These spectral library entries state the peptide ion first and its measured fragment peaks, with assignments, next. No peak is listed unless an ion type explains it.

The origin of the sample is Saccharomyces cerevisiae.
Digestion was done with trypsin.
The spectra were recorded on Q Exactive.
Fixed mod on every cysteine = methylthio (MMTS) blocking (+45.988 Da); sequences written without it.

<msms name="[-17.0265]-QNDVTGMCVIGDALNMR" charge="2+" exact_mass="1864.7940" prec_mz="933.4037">
<x>175.118 201.122 341.108 412.180 420.201 440.176 523.214 533.280 541.223 580.235 598.244 604.323 719.348 729.282 776.370 889.452 988.527 1137.520 1268.561 1325.585 1426.617</x>
<I>18 20 27 34 17 26 28 14 40 69 46 52 12 23 100 63 26 60 13 52 28</I>
<assignment>"y1" "int. VT" "b3" "a4" "y3" "b4" "b5-H2O" "y4" "b5" "b6-H2O" "b6" "y5" "y6" "b7" "y7" "y8" "y9" "y10" "y11" "y12" "y13"</assignment>
</msms>
Match probability: 99%

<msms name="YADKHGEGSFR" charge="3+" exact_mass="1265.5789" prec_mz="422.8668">
<x>88.039 102.055 110.071 112.087 120.080 136.075 175.118 207.111 244.127 395.183 452.222 459.232 466.237 516.742 552.261 595.278 634.286 652.300 789.357</x>
<I>2 3 21 2 5 100 11 16 4 19 2 2 13 5 8 2 2 37 18</I>
<assignment>"imm. D" "imm. E" "imm. H" "imm. R-NH3" "imm. F" "imm. Y" "y1" "a2" "int. DK" "y7++" "int. ADKH" "y8++" "y4" "y9++" "y10++" "y5" "y6-H2O" "y6" "y7"</assignment>
</msms>
Match probability: 99%